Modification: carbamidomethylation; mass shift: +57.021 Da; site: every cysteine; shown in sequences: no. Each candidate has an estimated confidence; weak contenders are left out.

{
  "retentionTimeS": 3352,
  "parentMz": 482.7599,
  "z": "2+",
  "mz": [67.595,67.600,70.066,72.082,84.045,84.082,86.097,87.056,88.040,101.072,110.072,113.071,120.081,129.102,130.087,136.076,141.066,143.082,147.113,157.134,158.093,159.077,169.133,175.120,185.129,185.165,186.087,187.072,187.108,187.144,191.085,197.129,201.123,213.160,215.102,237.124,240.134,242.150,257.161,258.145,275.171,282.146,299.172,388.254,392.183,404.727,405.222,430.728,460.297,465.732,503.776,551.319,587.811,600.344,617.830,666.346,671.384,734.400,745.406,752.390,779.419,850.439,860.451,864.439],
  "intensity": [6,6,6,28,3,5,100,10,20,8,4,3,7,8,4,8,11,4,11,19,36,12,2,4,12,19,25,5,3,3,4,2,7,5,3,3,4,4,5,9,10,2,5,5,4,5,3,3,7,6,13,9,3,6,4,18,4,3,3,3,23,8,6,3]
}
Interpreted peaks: 147.11 = y1 | 275.17 = y2 | 388.25 = y3 | 551.32 = y4 | 666.35 = y5 | 186.09 = b2 | 299.17 = b3 | 129.10 = y1-18 | 130.09 = y1-17 | 257.16 = y2-18 | 258.15 = y2-17 | 282.15 = b3-17 | 87.06 = a1 | 158.09 = a2 | 157.13 = internal AL-28 | 185.13 = internal AL | 242.15 = internal IQ | 392.18 = internal LDY | 84.05 = immonium Q-17 | 84.08 = immonium K-17 | 86.10 = immonium L/I | 88.04 = immonium D | 101.07 = immonium Q | 136.08 = immonium Y
Best candidate: NALDYIQK
Conf.: near certain, 99%
Mods: none
Calculated mass: 963.5025 Da
Precursor mass error: +2.8 ppm
Protein: Tetraspanin (WBGene00278513, A0A2A6BXP8)
Protein positions: 131-138
Observed mass: 963.505 Da

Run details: Species in the dataset: Caenorhabditis briggsae and Pristionchus pacificus. Conditions of this sample: material: whole animals (gravid adults); genotype: wild type; treatment: IgG control (rabbit IgG); time: adult; extract: immunoprecipitation. Proteins were cut into peptides with trypsin. The measurements used Q Exactive Plus as the mass spectrometer and HCD for fragmentation.